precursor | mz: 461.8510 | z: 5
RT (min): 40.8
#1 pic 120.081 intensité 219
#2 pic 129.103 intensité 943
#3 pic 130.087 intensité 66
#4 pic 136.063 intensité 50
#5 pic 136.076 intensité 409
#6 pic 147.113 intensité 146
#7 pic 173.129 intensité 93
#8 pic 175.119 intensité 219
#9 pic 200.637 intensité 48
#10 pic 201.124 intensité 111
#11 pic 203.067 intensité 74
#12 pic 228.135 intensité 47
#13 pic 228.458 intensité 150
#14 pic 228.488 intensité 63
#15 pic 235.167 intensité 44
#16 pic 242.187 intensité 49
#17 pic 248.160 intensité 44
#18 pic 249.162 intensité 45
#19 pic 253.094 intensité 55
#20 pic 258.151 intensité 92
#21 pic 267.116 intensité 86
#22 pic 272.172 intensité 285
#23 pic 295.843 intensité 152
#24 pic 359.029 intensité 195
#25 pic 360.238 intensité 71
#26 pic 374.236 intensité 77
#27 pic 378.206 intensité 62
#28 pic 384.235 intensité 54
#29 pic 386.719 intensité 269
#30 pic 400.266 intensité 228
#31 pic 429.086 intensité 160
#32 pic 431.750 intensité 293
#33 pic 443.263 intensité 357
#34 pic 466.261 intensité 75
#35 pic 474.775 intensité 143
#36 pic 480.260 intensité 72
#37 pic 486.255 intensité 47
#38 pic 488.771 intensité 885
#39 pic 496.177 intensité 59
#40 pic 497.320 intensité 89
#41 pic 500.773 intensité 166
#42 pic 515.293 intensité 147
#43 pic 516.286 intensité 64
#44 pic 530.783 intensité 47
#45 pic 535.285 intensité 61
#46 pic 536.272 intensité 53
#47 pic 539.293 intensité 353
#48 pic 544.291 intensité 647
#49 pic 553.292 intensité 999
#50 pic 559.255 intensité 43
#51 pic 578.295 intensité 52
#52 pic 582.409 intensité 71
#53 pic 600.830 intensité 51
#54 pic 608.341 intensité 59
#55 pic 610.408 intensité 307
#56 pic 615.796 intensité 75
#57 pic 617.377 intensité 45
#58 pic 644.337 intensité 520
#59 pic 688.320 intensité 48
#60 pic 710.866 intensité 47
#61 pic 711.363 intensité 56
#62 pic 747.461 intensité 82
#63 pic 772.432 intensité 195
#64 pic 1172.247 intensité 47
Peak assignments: y1 +R (175.119); y2 +P (272.172); y3 +K (400.266); y3(2+) (200.637); y4 +D (515.293); y4(2+) (258.151); y5 +E (644.337); y6 +K (772.432); y6(2+) (386.719); y7(2+) +L (443.263); y7(3+) (295.843); y8(2+) +D (500.773); y9(2+) +S (544.291); y10(2+) +L (600.830); b3 +LRN (384.235); b4 +L (497.320); b4(2+) (249.162); b5 +L (610.408); b6 +H (747.461); b6(2+) (374.236); b7(2+) +D (431.750); b8(2+) +N (488.771); b9(2+) +E (553.292); b12(2+) +LSD (710.866); y6-NH3(2+) (378.206); y9-H2O(2+) (535.285); b8-NH3(2+) (480.260); a5 (582.409); int(LS-CO) (173.129); int(LS) (201.124); int(SD) (203.067); int(NL) (228.135); int(LK) (242.187); int(HD) (253.094); int(DLKE) (486.255); int(HDNE) (496.177); b12(2+) iso1 (711.363)
First choice: LRNLLHDNELSDLKEDKPR (prob. 99%)
Matched intensity: 65%
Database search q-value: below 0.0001
Source protein: BRCA1-associated RING domain protein 1 (BARD1, Q99728)
Position in protein: 111-129
Species: Homo sapiens
Precursor neutral mass: 2304.219 Da
Stretches of unproven order: L1-N3

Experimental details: Organism: Homo sapiens. The sample: strain: HEK-293T; material: nuclear extract; extract: mNeonGreen-Trap immunoprecipitation. Proteolytic enzyme: trypsin. Spectra from Orbitrap Exploris 480, fragmentation method HCD.